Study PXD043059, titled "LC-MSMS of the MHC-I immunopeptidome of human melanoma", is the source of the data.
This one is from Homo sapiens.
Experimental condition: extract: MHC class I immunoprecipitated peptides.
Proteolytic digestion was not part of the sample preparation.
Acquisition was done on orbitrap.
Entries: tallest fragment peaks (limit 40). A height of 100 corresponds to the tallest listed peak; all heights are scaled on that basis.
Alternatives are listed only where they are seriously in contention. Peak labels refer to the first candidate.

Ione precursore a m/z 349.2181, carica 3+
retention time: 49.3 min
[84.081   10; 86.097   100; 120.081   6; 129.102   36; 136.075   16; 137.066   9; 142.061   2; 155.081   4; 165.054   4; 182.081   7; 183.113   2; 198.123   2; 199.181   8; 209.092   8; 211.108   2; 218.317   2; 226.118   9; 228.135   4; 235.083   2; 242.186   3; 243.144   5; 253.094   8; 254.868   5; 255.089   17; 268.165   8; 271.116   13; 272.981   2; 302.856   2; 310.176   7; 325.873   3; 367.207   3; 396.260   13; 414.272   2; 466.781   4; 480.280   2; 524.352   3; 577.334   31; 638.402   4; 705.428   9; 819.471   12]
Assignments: 182.081: y1, 310.176: y2, 480.280: y4, 577.334: y5, 705.428: y6, 819.471: y7, 466.781: y8^2, 199.181: a2, 155.081: PG internal, 228.135: LN internal, 242.186: LK internal, 243.144: NK internal, 268.165: PGL internal, 396.260: KPGL internal, 84.081: Imm-K-17, 86.097: Imm-L/I, 136.075: Imm-Y
Candidate: LLNKPGLKY, 50%; ILNKPGLKY, 50%
Precursor neutral mass: 1044.632 Da